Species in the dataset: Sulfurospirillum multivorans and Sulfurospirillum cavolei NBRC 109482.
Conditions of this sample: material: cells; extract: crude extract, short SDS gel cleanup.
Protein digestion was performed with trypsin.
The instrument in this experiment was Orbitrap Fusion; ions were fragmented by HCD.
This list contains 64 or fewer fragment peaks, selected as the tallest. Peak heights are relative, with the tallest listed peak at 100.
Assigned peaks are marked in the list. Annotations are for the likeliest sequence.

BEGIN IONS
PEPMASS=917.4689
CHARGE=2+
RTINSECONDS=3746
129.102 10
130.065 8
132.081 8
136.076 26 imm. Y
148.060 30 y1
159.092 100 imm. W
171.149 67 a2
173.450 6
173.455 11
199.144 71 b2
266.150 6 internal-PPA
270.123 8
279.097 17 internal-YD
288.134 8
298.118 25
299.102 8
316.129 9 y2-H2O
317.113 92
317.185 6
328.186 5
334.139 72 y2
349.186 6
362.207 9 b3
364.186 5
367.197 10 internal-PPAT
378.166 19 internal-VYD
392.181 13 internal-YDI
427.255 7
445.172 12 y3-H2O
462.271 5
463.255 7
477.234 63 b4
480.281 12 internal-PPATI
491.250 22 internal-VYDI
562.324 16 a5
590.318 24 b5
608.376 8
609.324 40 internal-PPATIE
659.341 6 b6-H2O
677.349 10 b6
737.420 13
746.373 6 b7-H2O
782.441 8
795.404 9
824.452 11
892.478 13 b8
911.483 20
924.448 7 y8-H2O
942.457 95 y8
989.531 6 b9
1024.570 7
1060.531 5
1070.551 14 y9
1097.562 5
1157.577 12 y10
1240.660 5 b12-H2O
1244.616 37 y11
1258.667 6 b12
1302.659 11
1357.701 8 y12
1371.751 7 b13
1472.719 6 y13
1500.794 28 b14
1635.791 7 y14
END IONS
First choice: VVYDISSKPPATIEWE
Probability correct: 99%
Not ruled out: nothing close
Mods: none
Calculated mass: 1832.9196 Da
Precursor mass error: +2.0 ppm
Explained intensity: 74%
Cleavages seen: 12 of 15